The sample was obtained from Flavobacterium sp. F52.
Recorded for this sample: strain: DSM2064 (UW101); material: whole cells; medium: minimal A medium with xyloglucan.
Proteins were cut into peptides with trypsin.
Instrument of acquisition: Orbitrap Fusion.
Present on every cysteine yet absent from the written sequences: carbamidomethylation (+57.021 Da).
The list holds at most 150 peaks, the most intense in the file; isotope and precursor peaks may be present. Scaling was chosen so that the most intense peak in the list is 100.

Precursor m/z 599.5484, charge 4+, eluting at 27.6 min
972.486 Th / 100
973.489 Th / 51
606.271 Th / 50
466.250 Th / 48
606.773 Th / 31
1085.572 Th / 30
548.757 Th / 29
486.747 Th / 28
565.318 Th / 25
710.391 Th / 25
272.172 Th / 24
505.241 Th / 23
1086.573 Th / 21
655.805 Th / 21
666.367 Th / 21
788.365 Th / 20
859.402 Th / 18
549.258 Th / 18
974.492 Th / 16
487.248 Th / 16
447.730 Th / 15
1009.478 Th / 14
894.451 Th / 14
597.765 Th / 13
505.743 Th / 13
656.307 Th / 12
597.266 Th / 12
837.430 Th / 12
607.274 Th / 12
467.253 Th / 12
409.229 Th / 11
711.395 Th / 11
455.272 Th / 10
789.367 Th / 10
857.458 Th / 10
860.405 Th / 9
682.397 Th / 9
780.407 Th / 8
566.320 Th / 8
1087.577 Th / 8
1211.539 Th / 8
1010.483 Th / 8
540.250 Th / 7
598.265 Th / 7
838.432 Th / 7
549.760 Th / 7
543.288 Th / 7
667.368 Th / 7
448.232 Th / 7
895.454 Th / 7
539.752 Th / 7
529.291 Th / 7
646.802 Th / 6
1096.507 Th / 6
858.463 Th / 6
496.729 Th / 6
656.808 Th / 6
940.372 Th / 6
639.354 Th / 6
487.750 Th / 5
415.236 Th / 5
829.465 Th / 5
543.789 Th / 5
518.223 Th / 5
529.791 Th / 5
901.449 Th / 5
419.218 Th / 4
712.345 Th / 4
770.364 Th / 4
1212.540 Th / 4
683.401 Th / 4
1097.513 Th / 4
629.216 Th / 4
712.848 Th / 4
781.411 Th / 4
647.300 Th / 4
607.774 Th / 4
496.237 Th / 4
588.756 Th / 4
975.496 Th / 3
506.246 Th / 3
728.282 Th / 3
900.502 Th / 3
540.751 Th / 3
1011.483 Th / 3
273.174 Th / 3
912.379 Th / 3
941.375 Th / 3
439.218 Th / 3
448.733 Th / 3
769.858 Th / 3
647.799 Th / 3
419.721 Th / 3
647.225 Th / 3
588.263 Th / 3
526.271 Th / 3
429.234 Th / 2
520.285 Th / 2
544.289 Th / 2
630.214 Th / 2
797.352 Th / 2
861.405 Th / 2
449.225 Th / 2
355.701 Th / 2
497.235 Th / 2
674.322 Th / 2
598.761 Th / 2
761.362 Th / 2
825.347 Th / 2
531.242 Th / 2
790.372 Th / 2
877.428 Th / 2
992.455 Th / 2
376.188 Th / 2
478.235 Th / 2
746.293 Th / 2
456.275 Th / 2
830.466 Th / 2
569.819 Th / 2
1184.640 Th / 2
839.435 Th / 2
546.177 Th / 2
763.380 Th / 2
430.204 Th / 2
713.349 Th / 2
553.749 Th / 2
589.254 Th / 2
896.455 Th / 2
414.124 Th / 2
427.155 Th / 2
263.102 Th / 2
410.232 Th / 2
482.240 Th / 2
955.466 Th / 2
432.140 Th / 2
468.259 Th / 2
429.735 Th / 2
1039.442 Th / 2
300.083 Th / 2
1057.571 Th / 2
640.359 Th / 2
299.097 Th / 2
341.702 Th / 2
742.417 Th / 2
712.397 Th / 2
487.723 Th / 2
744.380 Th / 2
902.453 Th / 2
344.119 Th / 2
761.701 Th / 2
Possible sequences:
1. LANRPSAFDLVDSNGGNTVGHPR selected as M+1 0.90
Chemical formula: C101H160N34O34
Calculated mass: 2393.1836 Da
Explained intensity: 61%
Bonds covered: 15 of 22
Precursor neutral mass: 2394.164 Da (M+1 peak)
Assignments:
ion	m/z
b9	972.486
b9 M+1	973.489
y4	466.250
b10	1085.572
b9 2+	486.747
y5	565.318
b7	710.391
y2	272.172
b10 M+1	1086.573
y6	666.367
b9 M+2	974.492
b9 2+ M+1	487.248
y9 2+	447.730
y9	894.451
y12-NH3 2+ M+1	597.765
y12-NH3 2+	597.266
y8	837.430
y4 M+1	467.253
y3	409.229
b7 M+1	711.395
b4	455.272
b8	857.458
a7	682.397
y7	780.407
y5 M+1	566.320
b10 M+2	1087.577
y11-NH3 2+ M+1	540.250
y12-NH3 2+ M+2	598.265
y8 M+1	838.432
b10 2+	543.288
y6 M+1	667.368
y9 2+ M+1	448.232
y9 M+1	895.454
y11-NH3 2+	539.752
y13-NH3 2+	646.802
b8 M+1	858.463
b6	639.354
b9 2+ M+2	487.750
a8	829.465
b10 2+ M+1	543.789
int. PSAFD	518.223
y8 2+	419.218
a7 M+1	683.401
y7 M+1	781.411
y13-NH3 2+ M+1	647.300
y10-NH3 2+	496.237
b9 M+3	975.496
y11-NH3 2+ M+2	540.751
y2 M+1	273.174
y9-NH3 2+	439.218
y9 2+ M+2	448.733
y13-NH3 2+ M+2	647.799
y8 2+ M+1	419.721
b8 2+	429.234
b10 2+ M+2	544.289
y4-NH3	449.225
b7 2+	355.701
y12-NH3 2+ M+3	598.761
y9-NH3	877.428
int. FDL	376.188
b9-NH3 2+	478.235
b4 M+1	456.275
a8 M+1	830.466
b11	1184.640
y8 M+2	839.435
y7-NH3	763.380
y9 M+2	896.455
int. FD	263.102
y3 M+1	410.232
b9-NH3	955.466
y4 M+2	468.259
b8 2+ M+1	429.735
a10	1057.571
b6 M+1	640.359
b7 M+2	712.397